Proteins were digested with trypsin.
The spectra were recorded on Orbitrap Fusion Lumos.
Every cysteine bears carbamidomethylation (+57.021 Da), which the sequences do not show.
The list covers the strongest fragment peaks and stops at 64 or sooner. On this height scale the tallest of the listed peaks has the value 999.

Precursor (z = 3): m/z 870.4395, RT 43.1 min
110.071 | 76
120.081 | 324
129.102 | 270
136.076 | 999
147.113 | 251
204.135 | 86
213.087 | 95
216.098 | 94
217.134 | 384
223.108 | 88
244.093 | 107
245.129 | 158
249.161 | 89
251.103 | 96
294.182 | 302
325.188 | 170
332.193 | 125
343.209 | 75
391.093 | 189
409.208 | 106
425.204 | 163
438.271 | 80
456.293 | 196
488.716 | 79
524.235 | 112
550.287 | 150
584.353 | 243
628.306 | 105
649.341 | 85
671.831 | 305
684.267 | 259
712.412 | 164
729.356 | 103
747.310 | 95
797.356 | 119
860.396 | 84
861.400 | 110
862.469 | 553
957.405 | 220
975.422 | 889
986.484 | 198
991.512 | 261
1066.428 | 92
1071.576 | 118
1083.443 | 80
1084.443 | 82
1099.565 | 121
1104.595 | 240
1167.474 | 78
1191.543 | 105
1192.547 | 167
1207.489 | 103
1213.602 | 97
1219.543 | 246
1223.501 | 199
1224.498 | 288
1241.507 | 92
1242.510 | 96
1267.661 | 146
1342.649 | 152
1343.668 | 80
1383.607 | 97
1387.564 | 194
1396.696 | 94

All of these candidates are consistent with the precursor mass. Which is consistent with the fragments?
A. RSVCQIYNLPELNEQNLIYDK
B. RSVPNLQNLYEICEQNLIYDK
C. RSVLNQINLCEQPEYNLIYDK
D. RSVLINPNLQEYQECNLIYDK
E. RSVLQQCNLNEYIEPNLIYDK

E.

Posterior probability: 0.99
Peak identities: 147.113 = y(1) +K | 425.204 = y(3) +YD | 862.469 = y(7) | 991.512 = y(8) +E | 1104.595 = y(9) +I | 1267.661 = y(10) +Y | 1396.696 = y(11) +E | 343.209 = b(3) +RSV | 456.293 = b(4) +L | 584.353 = b(5) +Q | 712.412 = b(6) +Q | 986.484 = b(8) +CN | 1099.565 = b(9) +L | 550.287 = b(9)^2 | 1213.602 = b(10) +N | 1342.649 = b(11) +E | 671.831 = b(11)^2 | 129.102 = y(1)-H2O | 1071.576 = a(9) | 325.188 = internal PNL | 438.271 = internal PNLI | 136.076 = imm(Y)